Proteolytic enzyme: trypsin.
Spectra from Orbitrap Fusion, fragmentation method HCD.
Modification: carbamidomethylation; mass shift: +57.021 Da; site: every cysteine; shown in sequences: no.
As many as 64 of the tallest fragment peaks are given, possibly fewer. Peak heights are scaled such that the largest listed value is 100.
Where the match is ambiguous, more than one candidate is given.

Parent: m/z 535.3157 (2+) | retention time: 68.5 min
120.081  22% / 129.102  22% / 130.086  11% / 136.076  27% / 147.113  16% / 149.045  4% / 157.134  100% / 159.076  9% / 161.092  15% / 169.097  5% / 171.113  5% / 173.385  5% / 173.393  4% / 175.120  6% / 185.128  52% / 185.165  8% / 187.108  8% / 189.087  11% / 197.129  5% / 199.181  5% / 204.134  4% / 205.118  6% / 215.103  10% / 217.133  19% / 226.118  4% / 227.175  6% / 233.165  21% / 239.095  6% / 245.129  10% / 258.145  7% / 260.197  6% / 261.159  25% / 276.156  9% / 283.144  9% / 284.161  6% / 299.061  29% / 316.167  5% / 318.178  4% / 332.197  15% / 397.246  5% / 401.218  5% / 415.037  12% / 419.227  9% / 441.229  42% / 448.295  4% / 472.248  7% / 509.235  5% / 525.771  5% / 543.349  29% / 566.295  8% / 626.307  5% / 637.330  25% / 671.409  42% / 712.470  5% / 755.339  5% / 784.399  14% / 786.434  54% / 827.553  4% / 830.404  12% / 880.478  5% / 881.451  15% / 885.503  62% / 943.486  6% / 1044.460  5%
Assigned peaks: 157.134 a2; 885.503 y9; 786.434 y8; 185.128 b2; 671.409 y7; 543.349 y5; 129.102 y1-18; 147.113 y1; 130.086 y1-17; 260.197 y2; 284.161 int PSV; 397.246 int PSVI; 226.118 int GAP
Plausible peptides:
1. AIVDGAPSVIK	near certain, 99%
Modified residues: none | Elemental formula: C48H84N12O15 | Monoisotopic mass: 1068.6179 Da | Mass error: -1.0 ppm | Share of listed intensity explained: 44% | Bonds covered: 6 of 10 | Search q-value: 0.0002 | Measured neutral mass: 1068.617 Da
Looks chimeric with: TSPFAFTGNK (2+, m/z 535.27): 189.087 b2; 318.178 y3; 419.227 y4; 566.295 y5; 637.330 y6; 784.399 y7; 881.451 y8